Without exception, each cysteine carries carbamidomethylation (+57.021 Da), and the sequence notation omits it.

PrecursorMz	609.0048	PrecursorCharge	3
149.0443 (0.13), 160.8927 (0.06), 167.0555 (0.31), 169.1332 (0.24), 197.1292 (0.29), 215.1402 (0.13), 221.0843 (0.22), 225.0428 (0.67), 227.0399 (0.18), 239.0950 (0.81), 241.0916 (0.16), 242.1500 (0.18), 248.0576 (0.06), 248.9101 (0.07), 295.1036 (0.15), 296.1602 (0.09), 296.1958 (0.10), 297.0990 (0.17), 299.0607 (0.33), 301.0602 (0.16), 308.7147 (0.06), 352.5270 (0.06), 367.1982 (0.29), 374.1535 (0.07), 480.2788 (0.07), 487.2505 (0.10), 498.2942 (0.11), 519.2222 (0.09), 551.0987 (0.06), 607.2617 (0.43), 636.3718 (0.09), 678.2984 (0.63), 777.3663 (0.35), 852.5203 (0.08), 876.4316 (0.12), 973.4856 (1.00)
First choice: EIAALLQIPVVAGTCNR (prob. 0.90)
Monoisotopic mass: 1823.9928 Da; Share of listed intensity explained: 52%; Backbone bonds with an ion: 6 of 16; Protein match: Eukaryotic translation initiation factor 6 (eif-6, O62106); Organism: Caenorhabditis elegans; Order taken from the database: E1-L5, L6-I8, G13-R17
Peak labels: 973.49 y9; 678.30 y6; 607.26 y5; 777.37 y7; 367.20 b4-H2O; 197.13 internal-PV; 169.13 internal-PV-CO; 242.15 internal-LQ; 215.14 a2; 876.43 y8; 498.29 b5; 296.20 internal-PVV; 487.25 y9(2+); 296.16 b3-H2O; 852.52 b8; 480.28 b5-H2O

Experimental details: Derived from Caenorhabditis elegans. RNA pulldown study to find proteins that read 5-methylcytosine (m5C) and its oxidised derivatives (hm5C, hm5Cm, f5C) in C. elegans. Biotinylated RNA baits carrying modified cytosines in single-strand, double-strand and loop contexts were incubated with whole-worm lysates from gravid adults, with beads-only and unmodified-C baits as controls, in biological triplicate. Experimental condition: material: whole worm lysate, RNA bait pulldown; time: gravid adult; medium: NGM plates with E. coli HB101. The digesting enzyme was trypsin. The experiment used Q Exactive as its mass spectrometer. Peaks come from MaxQuant's processed lists, in which most multiply charged fragments are given as 1+.